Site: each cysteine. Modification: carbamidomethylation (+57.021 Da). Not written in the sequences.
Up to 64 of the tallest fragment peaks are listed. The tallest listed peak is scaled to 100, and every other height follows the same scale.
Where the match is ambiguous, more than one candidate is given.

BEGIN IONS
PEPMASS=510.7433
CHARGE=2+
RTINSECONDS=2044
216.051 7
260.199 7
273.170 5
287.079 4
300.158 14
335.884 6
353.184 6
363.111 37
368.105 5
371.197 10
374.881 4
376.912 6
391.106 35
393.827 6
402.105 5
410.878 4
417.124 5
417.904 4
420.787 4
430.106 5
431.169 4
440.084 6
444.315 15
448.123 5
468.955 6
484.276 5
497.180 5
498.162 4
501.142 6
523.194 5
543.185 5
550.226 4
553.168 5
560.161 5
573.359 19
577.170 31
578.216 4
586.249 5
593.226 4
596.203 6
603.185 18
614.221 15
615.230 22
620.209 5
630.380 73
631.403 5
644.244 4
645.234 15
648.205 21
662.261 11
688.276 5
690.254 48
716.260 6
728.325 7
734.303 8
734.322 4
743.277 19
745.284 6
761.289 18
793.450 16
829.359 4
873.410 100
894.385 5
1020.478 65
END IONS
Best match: FY[+79.9663]GELALK - firm, 99%
Molecular formula: C46H70N9O15P
Precursor mass error: -0.8 ppm
Share of listed intensity explained: 59%
Bonds covered: 6 of 7
Species: Homo sapiens
Neutral mass: 1019.472 Da
Fragment ions:
260.20 → y2
444.32 → y4
573.36 → y5
630.38 → y6
873.41 → y7
391.11 → b2
448.12 → b3
577.17 → b4
690.25 → b5
761.29 → b6
743.28 → b6-H2O
363.11 → a2
662.26 → a5
1020.48 → precursor
543.19 → internal Y[+79.9663]GEL

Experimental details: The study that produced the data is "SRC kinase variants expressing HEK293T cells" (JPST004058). Sample species: Homo sapiens. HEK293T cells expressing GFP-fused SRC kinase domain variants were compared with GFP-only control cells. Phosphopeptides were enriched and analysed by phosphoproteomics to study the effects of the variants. Proteolytic enzyme: trypsin.